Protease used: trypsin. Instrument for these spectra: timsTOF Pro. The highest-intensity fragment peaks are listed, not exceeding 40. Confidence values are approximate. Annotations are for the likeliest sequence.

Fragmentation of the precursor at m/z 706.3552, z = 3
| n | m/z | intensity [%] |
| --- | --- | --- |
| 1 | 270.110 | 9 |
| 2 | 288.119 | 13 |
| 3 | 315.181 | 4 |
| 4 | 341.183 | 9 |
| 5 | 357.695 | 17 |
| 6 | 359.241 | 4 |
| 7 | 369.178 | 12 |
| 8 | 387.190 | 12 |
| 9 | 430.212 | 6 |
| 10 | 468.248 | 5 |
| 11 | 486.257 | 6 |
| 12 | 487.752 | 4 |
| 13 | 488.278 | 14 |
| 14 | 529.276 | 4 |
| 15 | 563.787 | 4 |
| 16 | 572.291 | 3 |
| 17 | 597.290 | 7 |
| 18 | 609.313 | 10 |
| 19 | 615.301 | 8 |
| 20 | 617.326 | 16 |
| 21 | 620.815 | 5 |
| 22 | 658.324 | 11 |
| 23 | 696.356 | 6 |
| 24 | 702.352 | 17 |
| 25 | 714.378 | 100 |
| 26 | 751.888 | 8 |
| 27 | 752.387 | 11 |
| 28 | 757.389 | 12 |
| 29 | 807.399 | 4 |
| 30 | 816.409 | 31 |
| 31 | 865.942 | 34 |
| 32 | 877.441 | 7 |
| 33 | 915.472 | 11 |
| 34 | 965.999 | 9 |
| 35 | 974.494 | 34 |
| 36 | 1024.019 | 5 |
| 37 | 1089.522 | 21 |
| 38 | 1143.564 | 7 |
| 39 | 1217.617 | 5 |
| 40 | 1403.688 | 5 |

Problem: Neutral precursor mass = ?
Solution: Taking the proton mass 1.00728 off the m/z and then multiplying by 3 gives 2116.044 Da.

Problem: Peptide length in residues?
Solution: The peptide is 18 residues long.

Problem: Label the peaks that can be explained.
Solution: y3 (359.241), y4 (488.278), y5 (617.326), y6²⁺ (357.695), y7 (877.441), y8 (974.494), y8²⁺ (487.752), y9 (1089.522), y10 (1217.617), y10²⁺ (609.313), y12²⁺ (751.888), y13²⁺ (816.409), y14²⁺ (865.942), y15²⁺ (915.472), y16²⁺ (965.999), b3 (288.119), b4 (387.190), b5 (486.257), b6 (615.301), b10 (1143.564), b10²⁺ (572.291), b11²⁺ (620.815), b12 (1403.688), b12²⁺ (702.352), y13-H2O²⁺ (807.399), b3-H2O (270.110), b4-H2O (369.178), b5-H2O (468.248), b6-H2O (597.290), b7-H2O (696.356), internal WK (315.181), internal KDP (341.183), internal WKD (430.212), internal VWKD (529.276), y12²⁺ iso1 (752.387)

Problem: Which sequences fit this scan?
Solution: {"ADTVVEVWKDPYPEELAR": 0.99}